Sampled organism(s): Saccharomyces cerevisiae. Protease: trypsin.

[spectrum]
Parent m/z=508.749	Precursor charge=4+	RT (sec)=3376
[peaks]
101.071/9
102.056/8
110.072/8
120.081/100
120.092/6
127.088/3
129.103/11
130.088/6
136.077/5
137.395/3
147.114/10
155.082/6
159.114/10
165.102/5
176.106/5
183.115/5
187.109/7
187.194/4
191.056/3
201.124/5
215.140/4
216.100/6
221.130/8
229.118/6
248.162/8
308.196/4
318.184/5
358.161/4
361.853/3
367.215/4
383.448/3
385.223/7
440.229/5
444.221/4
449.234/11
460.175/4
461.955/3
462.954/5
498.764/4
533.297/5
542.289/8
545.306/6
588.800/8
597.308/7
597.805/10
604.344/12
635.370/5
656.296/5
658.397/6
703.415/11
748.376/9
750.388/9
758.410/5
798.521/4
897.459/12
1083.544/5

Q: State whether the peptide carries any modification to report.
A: Modifications to report: none.

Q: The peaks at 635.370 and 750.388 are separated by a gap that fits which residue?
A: The gap comes to 115.018. The residue that fits is aspartate (D), residue mass 115.027.

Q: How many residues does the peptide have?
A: Peptide length = 17 residues.

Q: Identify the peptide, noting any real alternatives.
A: {"IDNTETFQSVFDHLHTK": 0.99}

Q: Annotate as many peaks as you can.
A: 120.081 = Imm-F | 897.459 = y7 | 449.234 = y7 2+ | 129.103 = y1-H2O | 597.805 = y10-NH3 2+ | 147.114 = y1 | 159.114 = int. SV-CO | 101.071 = Imm-Q | 750.388 = y6 | 102.056 = Imm-E | 542.289 = y9 2+ | 248.162 = y2 | 110.072 = Imm-H | 385.223 = y3 | 597.308 = y10-H2O 2+ | 187.109 = int. SV | 130.088 = y1-NH3 | 216.100 = int. NT | 229.118 = b2 | 635.370 = y5 | 440.229 = y7-H2O 2+ | 656.296 = b6-H2O | 1083.544 = y9 | 201.124 = a2 | 318.184 = y5 2+ | 367.215 = y3-H2O | 498.764 = y8 2+ | 361.853 = y9 3+

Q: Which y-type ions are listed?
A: y1, y2, y3, y5, y6, y7, y8 and y9.